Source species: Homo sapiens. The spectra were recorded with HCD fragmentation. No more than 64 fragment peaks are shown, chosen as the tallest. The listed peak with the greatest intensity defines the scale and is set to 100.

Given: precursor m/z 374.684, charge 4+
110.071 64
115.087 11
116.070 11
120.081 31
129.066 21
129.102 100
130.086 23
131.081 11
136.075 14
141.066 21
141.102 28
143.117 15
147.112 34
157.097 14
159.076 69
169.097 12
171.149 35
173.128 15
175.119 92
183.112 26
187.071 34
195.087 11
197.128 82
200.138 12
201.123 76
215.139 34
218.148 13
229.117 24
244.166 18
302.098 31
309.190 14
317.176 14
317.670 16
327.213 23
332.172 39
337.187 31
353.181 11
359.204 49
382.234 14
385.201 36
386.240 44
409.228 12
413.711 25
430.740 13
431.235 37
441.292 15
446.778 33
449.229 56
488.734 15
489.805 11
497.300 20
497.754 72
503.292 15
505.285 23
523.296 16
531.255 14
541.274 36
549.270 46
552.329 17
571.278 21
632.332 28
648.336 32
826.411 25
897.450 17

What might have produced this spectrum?
DADLSPAGHEEAKR - 99%

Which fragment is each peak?
y1 +R: 175.119
y4 +EAK: 503.292
y5 +E: 632.332
y6++ +H: 385.201
y7 +G: 826.411
y7++: 413.711
y8 +A: 897.450
y8++: 449.229
y9++ +P: 497.754
y9+++: 332.172
y10++ +S: 541.274
b2 +DA: 187.071
b3 +D: 302.098
a2: 159.076
H immonium: 110.071